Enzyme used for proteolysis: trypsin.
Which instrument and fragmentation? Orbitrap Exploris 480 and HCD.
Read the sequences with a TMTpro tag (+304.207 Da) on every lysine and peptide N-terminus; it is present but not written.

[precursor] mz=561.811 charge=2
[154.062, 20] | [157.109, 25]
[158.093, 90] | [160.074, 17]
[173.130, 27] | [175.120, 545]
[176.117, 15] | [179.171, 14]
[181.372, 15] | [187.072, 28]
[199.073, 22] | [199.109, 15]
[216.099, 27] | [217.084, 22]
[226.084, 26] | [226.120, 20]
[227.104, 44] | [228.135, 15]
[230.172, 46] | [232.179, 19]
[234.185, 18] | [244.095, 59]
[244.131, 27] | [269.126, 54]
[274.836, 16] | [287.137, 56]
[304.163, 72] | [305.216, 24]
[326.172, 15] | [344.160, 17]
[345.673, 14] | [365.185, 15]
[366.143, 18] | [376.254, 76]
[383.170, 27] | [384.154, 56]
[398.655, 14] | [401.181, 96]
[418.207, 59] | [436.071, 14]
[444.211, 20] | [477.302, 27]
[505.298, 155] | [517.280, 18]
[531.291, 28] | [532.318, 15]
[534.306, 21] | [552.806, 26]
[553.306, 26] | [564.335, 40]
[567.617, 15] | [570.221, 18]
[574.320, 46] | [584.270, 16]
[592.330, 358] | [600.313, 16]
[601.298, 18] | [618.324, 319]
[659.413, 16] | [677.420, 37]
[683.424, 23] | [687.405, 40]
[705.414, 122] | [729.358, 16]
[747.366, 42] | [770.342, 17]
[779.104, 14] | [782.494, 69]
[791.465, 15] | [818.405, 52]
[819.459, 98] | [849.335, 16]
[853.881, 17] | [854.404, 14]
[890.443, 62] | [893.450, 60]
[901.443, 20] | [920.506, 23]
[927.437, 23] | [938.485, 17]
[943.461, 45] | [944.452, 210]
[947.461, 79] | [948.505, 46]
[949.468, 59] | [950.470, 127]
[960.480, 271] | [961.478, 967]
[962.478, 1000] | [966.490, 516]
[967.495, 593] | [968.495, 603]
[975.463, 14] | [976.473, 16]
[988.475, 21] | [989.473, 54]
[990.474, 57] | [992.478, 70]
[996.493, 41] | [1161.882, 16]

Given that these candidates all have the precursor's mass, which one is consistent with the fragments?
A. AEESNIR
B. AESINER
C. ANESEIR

Candidate B. Tally of matched b and y ions: 6 for A, 12 for B and 4 for C.

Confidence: secure
Matched peaks:
- y1, 175.120
- y2, 304.163
- y3, 418.207
- y4, 531.291
- y5, 618.324
- y6, 747.366
- b1, 376.254
- b2, 505.298
- b3, 592.330
- b4, 705.414
- b5, 819.459
- b6, 948.505
- y1-H2O, 157.109
- y1-NH3, 158.093
- y2-NH3, 287.137
- y3-NH3, 401.181
- y5-H2O, 600.313
- y5-NH3, 601.298
- y6-H2O, 729.358
- y6-H2O++, 365.185
- b3-H2O, 574.320
- b4-H2O, 687.405
- a2, 477.302
- a3, 564.335
- a4, 677.420
- a5, 791.465
- a6, 920.506
- precursor-H2O++, 552.806
- ESIN internal, 444.211
- tag ion, 305.216
- precursor-H2O++ iso1, 553.306